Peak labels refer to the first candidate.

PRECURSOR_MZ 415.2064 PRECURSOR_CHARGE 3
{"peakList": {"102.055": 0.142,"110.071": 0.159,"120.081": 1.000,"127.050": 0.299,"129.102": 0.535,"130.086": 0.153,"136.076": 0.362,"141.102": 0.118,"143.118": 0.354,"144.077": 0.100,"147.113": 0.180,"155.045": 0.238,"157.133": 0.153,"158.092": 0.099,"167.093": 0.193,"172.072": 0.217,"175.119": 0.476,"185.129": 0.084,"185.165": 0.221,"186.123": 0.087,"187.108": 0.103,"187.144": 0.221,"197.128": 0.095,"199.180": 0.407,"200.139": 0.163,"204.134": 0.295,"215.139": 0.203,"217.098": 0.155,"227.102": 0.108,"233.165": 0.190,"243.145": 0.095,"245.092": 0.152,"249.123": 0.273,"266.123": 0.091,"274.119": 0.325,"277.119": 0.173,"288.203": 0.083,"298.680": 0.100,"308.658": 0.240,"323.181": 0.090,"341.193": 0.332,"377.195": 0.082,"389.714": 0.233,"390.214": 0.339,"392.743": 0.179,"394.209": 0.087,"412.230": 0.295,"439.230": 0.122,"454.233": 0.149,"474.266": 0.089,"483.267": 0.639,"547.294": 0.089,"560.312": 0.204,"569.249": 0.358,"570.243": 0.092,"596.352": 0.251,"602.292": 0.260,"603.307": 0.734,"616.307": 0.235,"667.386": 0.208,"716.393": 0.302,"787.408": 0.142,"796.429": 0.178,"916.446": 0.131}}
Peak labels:
m/z 102.055: immonium E
m/z 110.071: immonium H
m/z 120.081: immonium F
m/z 129.102: y1-H2O
m/z 130.086: y1-NH3
m/z 144.077: a2
m/z 147.113: y1
m/z 155.045: b2-NH3
m/z 172.072: b2
m/z 298.680: y5^2+
m/z 323.181: y2-H2O
m/z 341.193: y2
m/z 389.714: y7-H2O^2+
m/z 412.230: y3
m/z 454.233: y8-H2O^2+
m/z 483.267: y4
m/z 596.352: y5
m/z 667.386: y6
m/z 796.429: y7
Likeliest peptide: GNFEEALAAH[+57.0215]K (confidence 0.75)
Measured neutral mass: 1242.597 Da

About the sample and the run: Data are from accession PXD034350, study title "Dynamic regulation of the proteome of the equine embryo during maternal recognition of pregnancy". The sample under study is from Equus caballus. Conditions of this sample: material: embryo (conceptus). The proteins were cleaved with trypsin. Spectra were acquired by HCD fragmentation; the instrument was Q Exactive HF.